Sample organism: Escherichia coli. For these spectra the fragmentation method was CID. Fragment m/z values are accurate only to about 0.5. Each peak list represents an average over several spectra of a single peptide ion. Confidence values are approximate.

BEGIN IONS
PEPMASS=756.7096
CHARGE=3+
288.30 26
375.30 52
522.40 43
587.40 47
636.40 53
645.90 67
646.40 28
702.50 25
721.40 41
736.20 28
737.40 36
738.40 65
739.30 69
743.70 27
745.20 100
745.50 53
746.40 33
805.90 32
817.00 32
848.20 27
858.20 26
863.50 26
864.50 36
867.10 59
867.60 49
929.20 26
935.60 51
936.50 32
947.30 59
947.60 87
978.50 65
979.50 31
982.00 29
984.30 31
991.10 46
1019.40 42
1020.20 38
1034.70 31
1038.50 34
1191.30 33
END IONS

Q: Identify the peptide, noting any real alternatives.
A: VTFSTPDGDVTAVNDLNFSLR
Match confidence: 99%
Alternatives: none

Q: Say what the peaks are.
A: 288.30 y2, 375.30 y3, 522.40 y4, 636.40 y5, 864.50 y7, 978.50 y8, 867.10 y16 2+, 1034.70 y19 2+, 645.90 b13 2+, 817.00 b16 2+, 947.60 b18 2+, 991.10 b19 2+, 858.20 y16-H2O 2+, 587.40 b12-H2O 2+, 982.00 b19-H2O 2+, 1038.50 b20-H2O 2+, 979.50 y8 iso1

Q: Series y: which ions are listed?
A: y2, y3, y4, y5, y7, y8, y16 and y19.

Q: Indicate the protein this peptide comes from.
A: Oligopeptide transport ATP-binding protein OppD (oppD, P76027), residues 27 to 47.